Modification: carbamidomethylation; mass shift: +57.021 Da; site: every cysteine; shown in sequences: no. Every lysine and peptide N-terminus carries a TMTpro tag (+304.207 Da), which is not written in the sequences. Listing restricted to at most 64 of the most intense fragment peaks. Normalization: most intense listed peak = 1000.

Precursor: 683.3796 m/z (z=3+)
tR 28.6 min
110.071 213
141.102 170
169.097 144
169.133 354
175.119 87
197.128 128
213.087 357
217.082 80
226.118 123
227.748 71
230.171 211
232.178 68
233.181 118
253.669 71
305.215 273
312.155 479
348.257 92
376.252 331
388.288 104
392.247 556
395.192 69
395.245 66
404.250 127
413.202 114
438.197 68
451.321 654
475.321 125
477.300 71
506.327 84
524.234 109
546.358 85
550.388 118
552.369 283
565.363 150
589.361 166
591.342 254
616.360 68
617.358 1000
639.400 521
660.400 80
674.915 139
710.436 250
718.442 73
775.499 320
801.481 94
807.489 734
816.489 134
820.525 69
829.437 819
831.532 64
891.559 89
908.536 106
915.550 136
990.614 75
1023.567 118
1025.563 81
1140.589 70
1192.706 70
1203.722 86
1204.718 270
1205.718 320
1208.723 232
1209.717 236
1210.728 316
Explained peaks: int. PA-CO = 141.10 | int. PA = 169.10 | int. PV-CO = 169.13 | int. PV = 197.13 | int. PD = 213.09 | int. DT = 217.08 | int. PQ = 226.12 | intact tag = 305.22 | int. DPV = 312.16 | b_1 = 392.25 | y_5-H2O++ = 395.25 | y_5++ = 404.25 | int. PVDT = 413.20 | int. PQPD = 438.20 | y_1 = 451.32 | int. PDPVD = 524.23 | y_2 = 552.37 | a_3 = 589.36 | b_3 = 617.36 | y_3 = 639.40 | y_4 = 710.44 | y_5 = 807.49 | b_5 = 829.44 | y_6 = 908.54 | y_7 = 1023.57 | b_7 = 1025.56 | b_8 = 1140.59
Peptide call: SPQPDPVDTPASTK
Estimated confidence: very high
PTMs: only the fixed ones | Theoretical neutral mass: 2047.1083 Da | Precursor mass error: +4.2 ppm | Bond coverage: 10 of 13 | From protein: Proliferation marker protein Ki-67 (MKI67, P46013) | Location: 2344-2357 | Observed mass: 2047.117 Da | Order taken from the database: P2-Q3, P4-D5, P6-V7

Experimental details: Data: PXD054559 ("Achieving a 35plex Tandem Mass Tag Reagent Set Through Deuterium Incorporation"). The sample was prepared from Homo sapiens. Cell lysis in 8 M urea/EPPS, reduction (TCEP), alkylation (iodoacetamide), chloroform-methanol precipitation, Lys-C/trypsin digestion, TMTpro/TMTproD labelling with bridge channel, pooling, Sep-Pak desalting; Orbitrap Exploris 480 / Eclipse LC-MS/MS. Sample conditions: material: cells. Proteins were cut into peptides with trypsin. These are HCD spectra.